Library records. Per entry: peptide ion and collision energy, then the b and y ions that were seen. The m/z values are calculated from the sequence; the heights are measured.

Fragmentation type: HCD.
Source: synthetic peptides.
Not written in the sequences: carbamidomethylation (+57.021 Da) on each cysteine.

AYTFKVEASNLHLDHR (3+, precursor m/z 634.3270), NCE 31
{1290.655, 46} y11
{1224.626, 72} b11
{1191.587, 55} y10
{1111.542, 58} b10
{1062.544, 68} y9
{997.499, 16} b9
{991.507, 58} y8
{910.467, 14} b8
{904.475, 19} y7
{839.430, 17} b7
{833.937, 223} y14++
{795.402, 289} b14++
{790.432, 63} y6
{783.413, 172} y13++
{710.387, 149} b6
{709.879, 224} y12++
{681.346, 80} b12++
{677.348, 263} y5
{645.831, 302} y11++
{611.319, 11} b5
{596.297, 148} y10++
{540.289, 227} y4
{531.776, 83} y9++
{496.257, 36} y8++
{483.224, 11} b4
{452.741, 29} y7++
{427.205, 99} y3
{395.720, 36} y6++
{339.178, 119} y5++
{336.155, 159} b3
{312.178, 999} y2
{235.108, 178} b2
{175.119, 149} y1

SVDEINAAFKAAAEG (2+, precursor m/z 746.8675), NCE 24
{1306.627, 259} y13
{1288.653, 367} b13
{1217.616, 419} b12
{1191.600, 55} y12
{1146.579, 154} b11
{1075.542, 39} b10
{1062.558, 290} y11
{949.474, 999} y10
{947.447, 131} b9
{835.431, 387} y9
{800.378, 144} b8
{764.394, 653} y8
{729.341, 327} b7
{709.352, 253} b14++
{693.357, 517} y7
{658.304, 108} b6
{653.817, 24} y13++
{644.830, 173} b13++
{609.312, 250} b12++
{573.793, 178} b11++
{546.288, 441} y6
{544.261, 332} b5
{538.275, 47} b10++
{431.177, 856} b4
{418.193, 65} y5
{347.156, 64} y4
{302.135, 328} b3
{276.119, 334} y3
{205.082, 312} y2
{187.108, 387} b2

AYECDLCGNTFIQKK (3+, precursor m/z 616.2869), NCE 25
{1208.646, 10} y10
{1095.562, 31} y9
{935.531, 40} y8
{888.408, 94} y14++
{806.877, 999} y13++
{764.466, 17} y6
{742.355, 496} y12++
{662.340, 143} y11++
{604.826, 91} y10++
{548.284, 95} y9++
{524.181, 12} b4
{516.350, 20} y4
{468.269, 29} y8++
{403.266, 29} y3
{364.150, 46} b3
{275.208, 45} y2
{235.108, 291} b2
{147.113, 89} y1

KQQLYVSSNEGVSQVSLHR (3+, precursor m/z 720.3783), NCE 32
{1420.707, 9} b13
{1399.692, 37} y13
{1333.675, 38} b12
{1312.660, 27} y12
{1234.606, 176} b11
{1225.628, 37} y11
{1177.585, 45} b10
{1111.585, 78} y10
{1048.542, 66} b9
{1016.016, 11} y18++
{982.543, 326} y9
{951.987, 41} y17++
{934.499, 75} b8
{925.521, 116} y8
{887.958, 39} y16++
{847.467, 89} b7
{831.416, 70} y15++
{826.453, 999} y7
{760.435, 308} b6
{749.884, 75} y14++
{739.421, 310} y6
{710.857, 21} b13++
{700.350, 88} y13++
{667.341, 31} b12++
{661.367, 206} b5
{656.834, 40} y12++
{617.807, 61} b11++
{613.318, 22} y11++
{611.362, 413} y5
{589.296, 95} b10++
{556.296, 26} y10++
{524.775, 7} b9++
{512.294, 540} y4
{498.303, 129} b4
{491.775, 70} y9++
{463.264, 51} y8++
{425.262, 100} y3
{424.237, 11} b7++
{413.730, 211} y7++
{385.219, 51} b3
{380.721, 11} b6++
{370.214, 42} y6++
{331.187, 6} b5++
{312.178, 171} y2
{306.185, 35} y5++
{257.161, 48} b2
{256.651, 8} y4++
{175.119, 183} y1